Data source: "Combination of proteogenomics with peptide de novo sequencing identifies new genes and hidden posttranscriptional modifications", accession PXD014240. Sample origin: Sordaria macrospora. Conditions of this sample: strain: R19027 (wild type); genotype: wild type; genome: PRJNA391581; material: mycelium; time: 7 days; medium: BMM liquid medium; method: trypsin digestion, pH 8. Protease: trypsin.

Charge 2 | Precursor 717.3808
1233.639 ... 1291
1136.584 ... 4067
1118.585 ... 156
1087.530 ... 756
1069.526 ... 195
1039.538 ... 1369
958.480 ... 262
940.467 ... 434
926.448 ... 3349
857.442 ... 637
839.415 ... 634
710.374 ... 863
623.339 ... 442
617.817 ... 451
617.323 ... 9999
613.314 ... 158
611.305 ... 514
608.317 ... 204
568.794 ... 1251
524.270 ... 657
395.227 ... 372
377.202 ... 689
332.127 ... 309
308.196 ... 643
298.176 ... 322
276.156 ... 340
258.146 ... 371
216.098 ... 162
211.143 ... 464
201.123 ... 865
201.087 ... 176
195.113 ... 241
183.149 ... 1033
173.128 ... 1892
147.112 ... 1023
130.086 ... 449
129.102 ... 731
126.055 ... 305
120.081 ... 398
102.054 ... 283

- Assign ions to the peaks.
  147.112 = y1 +K | 276.156 = y2 +E | 377.202 = y3 +T | 524.270 = y4 +F | 623.339 = y5 +V | 839.415 = y7 +SE | 926.448 = y8 +S | 1039.538 = y9 +I | 1136.584 = y10 +P | 568.794 = y10^2+ | 1233.639 = y11 +P | 617.323 = y11^2+ | 201.123 = b2 +SL | 298.176 = b3 +P | 395.227 = b4 +P | 129.102 = y1-18 | 130.086 = y1-17 | 258.146 = y2-18 | 1118.585 = y10-18 | 608.317 = y11-18^2+ | 173.128 = a2 | 183.149 = int(LP-28) | 195.113 = int(PP) | 211.143 = int(LP) | 308.196 = int(LPP) | 611.305 = int(PPISSE) | 102.054 = imm(E) | 120.081 = imm(F)

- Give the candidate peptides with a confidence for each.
  SLPPISSEVFTEK
Estimated confidence: 99%

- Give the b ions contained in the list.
  b2, b3 and b4.

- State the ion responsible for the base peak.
  m/z 617.323 is assigned as y11^2+, that is, the last 11 residues (PPISSEVFTEK), charge 2+.

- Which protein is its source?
  C2H2-type domain-containing protein (SMACR_01085, A0A8S8ZZ38), residues 61 to 73.